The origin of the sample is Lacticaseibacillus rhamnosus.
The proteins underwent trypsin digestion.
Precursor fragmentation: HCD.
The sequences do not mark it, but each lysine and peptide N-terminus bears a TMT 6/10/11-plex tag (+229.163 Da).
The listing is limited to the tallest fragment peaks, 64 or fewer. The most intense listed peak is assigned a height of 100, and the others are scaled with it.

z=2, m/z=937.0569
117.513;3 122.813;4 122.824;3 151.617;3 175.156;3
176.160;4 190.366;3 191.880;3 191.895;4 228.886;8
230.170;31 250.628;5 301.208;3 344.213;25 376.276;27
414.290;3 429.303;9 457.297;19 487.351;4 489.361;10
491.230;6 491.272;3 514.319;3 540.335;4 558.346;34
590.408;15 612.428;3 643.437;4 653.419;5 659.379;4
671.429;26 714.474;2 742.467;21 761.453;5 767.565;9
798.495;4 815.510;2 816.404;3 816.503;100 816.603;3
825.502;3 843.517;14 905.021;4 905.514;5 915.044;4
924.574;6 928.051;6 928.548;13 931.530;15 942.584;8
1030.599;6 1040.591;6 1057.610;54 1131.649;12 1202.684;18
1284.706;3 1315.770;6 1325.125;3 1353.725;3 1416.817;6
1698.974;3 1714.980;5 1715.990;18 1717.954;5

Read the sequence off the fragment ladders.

The 2+ precursor ion, m/z 937.0569, has neutral mass 1872.099 Da.

y ions: C-terminus first, starting mass water plus a proton (19.018):
y1 376.276: +357.258 = K(+229.16)
y2 489.361: +113.085 = L/I
y3 590.408: +101.047 = T
y5 816.503: +226.095 = a mass that would fit E + P
y6 931.530: +115.027 = D
y7 1030.599: +99.069 = V
y8 1131.649: +101.050 = T
y9 1202.684: +71.035 = A
y10 1315.770: +113.086 = L/I
y11 1416.817: +101.047 = T
Last y ion to MH+: 456.29 = a mass that would fit A + R, or L/I + N, or Q + V, after taking off the terminal +229.16

b ions, from the N-terminus, starting at a proton (1.007):
b1 344.213: +343.206 = N with the terminal +229.16
b2 457.297: +113.084 = L/I
b3 558.346: +101.049 = T
b4 671.429: +113.083 = L/I
b5 742.467: +71.038 = A
b6 843.517: +101.050 = T
b7 942.584: +99.067 = V
b8 1057.610: +115.026 = D

Reading, N- to C-terminus: NLTLATVD(226.095 Da)TLK (unresolved stretches are given as masses). Mass does not tell L from I, so L stands for either.

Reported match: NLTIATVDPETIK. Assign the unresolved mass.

The gap of 226.095 is PE, calculated 226.095.
Whole peptide: calculated 1872.097 Da, measured 1872.099.

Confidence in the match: 0.99
Fragment assignments:
| m/z | ion |
|---|---|
| 376.276 | y1+ |
| 489.361 | y2+ |
| 590.408 | y3+ |
| 816.503 | y5+ |
| 931.530 | y6+ |
| 1030.599 | y7+ |
| 1131.649 | y8+ |
| 1202.684 | y9+ |
| 1315.770 | y10+ |
| 1416.817 | y11+ |
| 344.213 | b1+ |
| 457.297 | b2+ |
| 558.346 | b3+ |
| 671.429 | b4+ |
| 742.467 | b5+ |
| 843.517 | b6+ |
| 942.584 | b7+ |
| 1057.610 | b8+ |
| 798.495 | y5-H2O+ |
| 540.335 | b3-H2O+ |
| 653.419 | b4-H2O+ |
| 825.502 | b6-H2O+ |
| 924.574 | b7-H2O+ |
| 1040.591 | b8-NH3+ |
| 429.303 | a2+ |
| 643.437 | a4+ |
| 714.474 | a5+ |
| 928.051 | prec-H2O++ |
| 928.548 | prec-NH3++ |
| 230.170 | intact tag |